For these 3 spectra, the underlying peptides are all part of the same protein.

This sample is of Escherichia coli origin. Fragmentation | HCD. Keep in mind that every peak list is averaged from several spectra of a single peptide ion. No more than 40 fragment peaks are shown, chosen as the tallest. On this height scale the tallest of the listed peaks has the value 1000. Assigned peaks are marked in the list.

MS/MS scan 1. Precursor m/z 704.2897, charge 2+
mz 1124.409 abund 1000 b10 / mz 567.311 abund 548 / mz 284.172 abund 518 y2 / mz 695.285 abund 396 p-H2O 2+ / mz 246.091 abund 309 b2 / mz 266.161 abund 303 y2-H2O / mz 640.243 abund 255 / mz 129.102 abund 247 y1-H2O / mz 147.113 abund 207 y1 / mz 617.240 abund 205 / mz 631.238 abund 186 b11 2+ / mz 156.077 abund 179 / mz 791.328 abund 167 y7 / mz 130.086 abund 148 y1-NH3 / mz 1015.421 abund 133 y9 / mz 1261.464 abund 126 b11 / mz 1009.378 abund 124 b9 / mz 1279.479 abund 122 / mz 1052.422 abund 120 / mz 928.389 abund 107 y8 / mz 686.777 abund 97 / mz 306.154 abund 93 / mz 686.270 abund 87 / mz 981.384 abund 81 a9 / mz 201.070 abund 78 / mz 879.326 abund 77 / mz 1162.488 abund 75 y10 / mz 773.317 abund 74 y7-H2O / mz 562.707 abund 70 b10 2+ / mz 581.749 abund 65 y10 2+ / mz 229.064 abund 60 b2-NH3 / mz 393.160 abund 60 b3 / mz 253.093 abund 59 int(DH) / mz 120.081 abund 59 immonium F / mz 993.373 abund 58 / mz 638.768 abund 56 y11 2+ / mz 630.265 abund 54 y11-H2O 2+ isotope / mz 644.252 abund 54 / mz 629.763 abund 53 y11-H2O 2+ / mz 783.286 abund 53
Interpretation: MNFSHGSPEDHK plus a sodium ion in place of a proton (+21.982 Da), site not determined
Estimated confidence: 99%

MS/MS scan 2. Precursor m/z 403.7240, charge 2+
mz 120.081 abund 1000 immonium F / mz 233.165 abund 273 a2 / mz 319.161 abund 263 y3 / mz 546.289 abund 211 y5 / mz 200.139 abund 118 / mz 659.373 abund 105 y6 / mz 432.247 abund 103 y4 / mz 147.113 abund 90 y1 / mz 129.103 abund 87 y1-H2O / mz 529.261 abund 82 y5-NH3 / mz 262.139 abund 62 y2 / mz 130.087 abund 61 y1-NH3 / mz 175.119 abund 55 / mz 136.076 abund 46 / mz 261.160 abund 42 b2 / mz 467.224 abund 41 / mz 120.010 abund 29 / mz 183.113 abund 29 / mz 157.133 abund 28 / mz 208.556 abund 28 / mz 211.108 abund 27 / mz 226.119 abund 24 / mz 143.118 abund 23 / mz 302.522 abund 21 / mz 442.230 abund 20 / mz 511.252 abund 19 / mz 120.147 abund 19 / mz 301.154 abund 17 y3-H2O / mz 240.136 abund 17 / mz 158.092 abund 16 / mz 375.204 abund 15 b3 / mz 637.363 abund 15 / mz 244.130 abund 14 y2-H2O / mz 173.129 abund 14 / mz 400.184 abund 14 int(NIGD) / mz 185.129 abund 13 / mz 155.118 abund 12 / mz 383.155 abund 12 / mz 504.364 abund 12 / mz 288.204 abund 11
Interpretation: FLNIGDK
Estimated confidence: 99%

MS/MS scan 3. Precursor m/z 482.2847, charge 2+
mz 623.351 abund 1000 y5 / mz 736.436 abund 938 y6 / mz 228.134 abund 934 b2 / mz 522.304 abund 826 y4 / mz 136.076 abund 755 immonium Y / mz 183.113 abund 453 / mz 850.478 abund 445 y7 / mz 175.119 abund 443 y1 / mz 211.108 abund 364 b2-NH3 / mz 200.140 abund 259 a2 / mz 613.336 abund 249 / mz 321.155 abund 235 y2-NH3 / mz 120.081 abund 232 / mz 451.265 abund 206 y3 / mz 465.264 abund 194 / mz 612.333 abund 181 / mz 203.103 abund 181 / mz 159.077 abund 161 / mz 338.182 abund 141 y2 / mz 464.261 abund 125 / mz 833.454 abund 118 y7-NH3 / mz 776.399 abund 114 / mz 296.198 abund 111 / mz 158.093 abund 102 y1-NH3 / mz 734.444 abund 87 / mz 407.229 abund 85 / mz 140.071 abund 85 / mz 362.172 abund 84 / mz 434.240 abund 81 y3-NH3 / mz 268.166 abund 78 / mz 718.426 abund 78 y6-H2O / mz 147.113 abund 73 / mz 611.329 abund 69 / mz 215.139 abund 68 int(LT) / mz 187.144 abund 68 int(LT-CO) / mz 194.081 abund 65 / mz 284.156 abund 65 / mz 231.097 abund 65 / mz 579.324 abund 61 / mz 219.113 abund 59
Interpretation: LNLTALYR
Estimated confidence: 99%

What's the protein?
Pyruvate kinase II (pykA, P21599).

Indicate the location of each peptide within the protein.
MNFSHGSPEDHK (37-48), FLNIGDK (87-93), LNLTALYR (414-421).

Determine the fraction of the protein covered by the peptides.
27 out of 480 residues (6%).